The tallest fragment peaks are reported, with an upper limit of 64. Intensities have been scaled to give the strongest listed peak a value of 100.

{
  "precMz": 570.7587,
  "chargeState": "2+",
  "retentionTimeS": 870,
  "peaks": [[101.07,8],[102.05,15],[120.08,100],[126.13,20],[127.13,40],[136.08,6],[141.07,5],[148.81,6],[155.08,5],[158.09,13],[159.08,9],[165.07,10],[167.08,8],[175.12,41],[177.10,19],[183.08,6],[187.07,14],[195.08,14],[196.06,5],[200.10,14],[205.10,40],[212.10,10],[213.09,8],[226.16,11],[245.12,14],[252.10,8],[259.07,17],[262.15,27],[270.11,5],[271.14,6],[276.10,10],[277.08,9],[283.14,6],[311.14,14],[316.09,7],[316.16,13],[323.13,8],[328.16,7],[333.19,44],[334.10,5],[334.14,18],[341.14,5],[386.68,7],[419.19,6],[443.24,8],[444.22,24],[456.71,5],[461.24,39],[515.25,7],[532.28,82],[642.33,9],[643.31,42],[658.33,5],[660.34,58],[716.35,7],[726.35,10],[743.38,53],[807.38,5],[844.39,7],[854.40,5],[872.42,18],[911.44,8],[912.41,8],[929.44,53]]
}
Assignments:
* 101.07 = imm Q
* 102.05 = imm E
* 120.08 = imm F
* 141.07 = int(AS-18)
* 158.09 = y1-17
* 159.08 = int(AS)
* 175.12 = y1
* 177.10 = a2
* 187.07 = int(GE)
* 200.10 = int(QA)
* 205.10 = b2
* 245.12 = y2-17
* 259.07 = int(EM[+15.9949]-18)
* 262.15 = y2
* 271.14 = int(AQA)
* 276.10 = int(M[+15.9949]Q)
* 277.08 = int(EM[+15.9949])
* 316.16 = y3-17
* 333.19 = y3
* 334.14 = b3
* 443.24 = y4-18
* 444.22 = y4-17
* 461.24 = y4
* 515.25 = y5-17
* 532.28 = y5
* 642.33 = y6-18
* 643.31 = y6-17
* 660.34 = y6
* 743.38 = y7-64
* 807.38 = y7
* 872.42 = y8-64
* 929.44 = y9-64
Possible identities:
1. FGEM[+15.9949]QAQASR - firm
Chemical formula: C46H73N15O17S
Theoretical neutral mass: 1139.5030 Da
Precursor mass error: -0.1 ppm
Backbone bonds with an ion: 8 of 9
Neutral mass: 1139.503 Da
Order not shown by the fragments: F1-G2

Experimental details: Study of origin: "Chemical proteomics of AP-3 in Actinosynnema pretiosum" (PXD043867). The sample was sourced from Actinosynnema pretiosum. The study asks which proteins of the ansamitocin P-3 (AP-3) producer Actinosynnema pretiosum bind its own product. Cell lysates were photo-crosslinked with an AP-3-derived diazirine-alkyne probe (QG-YNE) or a control probe lacking AP-3 (dead-YNE), enriched on streptavidin, and compared by TMT 2-plex in three assays with different UV exposure times. Experimental condition: strain: ATCC 31280; material: mycelium cell lysate; genotype: wild type; extract: photoaffinity probe pull-down, streptavidin enrichment; tmt mix: dead-YNE control probe (126) and QG-YNE AP-3 probe (127). enzyme=trypsin. Acquisition: HCD on Orbitrap Fusion Lumos.